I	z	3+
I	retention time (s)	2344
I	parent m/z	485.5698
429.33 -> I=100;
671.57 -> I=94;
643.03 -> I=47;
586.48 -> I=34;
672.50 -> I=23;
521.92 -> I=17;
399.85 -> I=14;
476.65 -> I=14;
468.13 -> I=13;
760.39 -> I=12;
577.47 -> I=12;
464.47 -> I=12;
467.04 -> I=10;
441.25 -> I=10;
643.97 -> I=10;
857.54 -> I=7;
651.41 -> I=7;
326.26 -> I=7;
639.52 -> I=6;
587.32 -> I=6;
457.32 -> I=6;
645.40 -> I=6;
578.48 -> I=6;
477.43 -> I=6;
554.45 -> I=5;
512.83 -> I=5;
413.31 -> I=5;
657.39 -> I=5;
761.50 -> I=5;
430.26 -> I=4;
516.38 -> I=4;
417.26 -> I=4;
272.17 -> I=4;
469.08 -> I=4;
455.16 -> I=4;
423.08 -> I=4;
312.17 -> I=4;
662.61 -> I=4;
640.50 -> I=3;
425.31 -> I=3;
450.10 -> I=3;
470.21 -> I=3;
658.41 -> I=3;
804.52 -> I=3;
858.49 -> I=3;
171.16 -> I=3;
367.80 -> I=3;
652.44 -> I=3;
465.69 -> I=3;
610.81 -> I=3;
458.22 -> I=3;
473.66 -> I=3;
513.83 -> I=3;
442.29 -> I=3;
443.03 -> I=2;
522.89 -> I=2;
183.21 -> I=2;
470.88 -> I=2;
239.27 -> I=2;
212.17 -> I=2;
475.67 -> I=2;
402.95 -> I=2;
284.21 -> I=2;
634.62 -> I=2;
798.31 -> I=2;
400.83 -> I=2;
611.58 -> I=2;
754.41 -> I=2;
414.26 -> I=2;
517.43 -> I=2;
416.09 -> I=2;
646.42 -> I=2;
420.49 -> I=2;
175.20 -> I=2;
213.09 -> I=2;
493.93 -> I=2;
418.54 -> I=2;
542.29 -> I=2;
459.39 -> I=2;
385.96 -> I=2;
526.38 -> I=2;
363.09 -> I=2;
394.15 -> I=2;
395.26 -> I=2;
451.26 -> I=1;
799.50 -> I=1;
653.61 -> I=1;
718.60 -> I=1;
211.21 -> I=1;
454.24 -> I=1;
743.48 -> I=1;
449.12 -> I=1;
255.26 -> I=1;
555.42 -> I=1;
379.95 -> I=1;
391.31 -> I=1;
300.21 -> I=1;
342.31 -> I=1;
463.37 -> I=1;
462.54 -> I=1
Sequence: IGLEEDM[+15.9949]PIEHR
Probability correct: 0.99
Modifications: oxidation on M7 | Elemental formula: C61H99N17O22S | Calculated monoisotopic mass: 1453.6871 Da | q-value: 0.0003 | Protein: Protein translocase subunit SecA 1 (secA1, Q18CN0) | Residues: 621-632 | Organism: Clostridioides difficile | Residues the ladder does not order: E5-D6, H11-R12
Peak labels: {"y2+": 312.17, "y3+": 441.25, "y4+": 554.45, "y5+": 651.41, "y6+": 798.31, "y6++": 399.85, "y8++": 521.92, "y9++": 586.48, "y10++": 643.03, "y10+++": 429.33, "y11++": 671.57, "b2+": 171.16, "b3+": 284.21, "b4+": 413.31, "b6+": 657.39, "b7+": 804.52, "y9-H2O++": 577.47, "b4+ iso1": 414.26, "y3+ iso1": 442.29, "y4+ iso1": 555.42, "y5+ iso1": 652.44}

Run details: The sample analysed here came from Clostridioides difficile 050-P50-2011. Sample conditions: material: cells (cytoplasmic proteome); genotype: wild type; treatment: high iron; dose: 15 µM iron; time: exponential growth phase; medium: Clostridium difficile minimal medium (CDMM). The proteins had been digested by trypsin. Peptides were fragmented with CID and the spectra were recorded on LTQ Orbitrap Elite. MS2 resolution: low (0.5 m/z tolerance).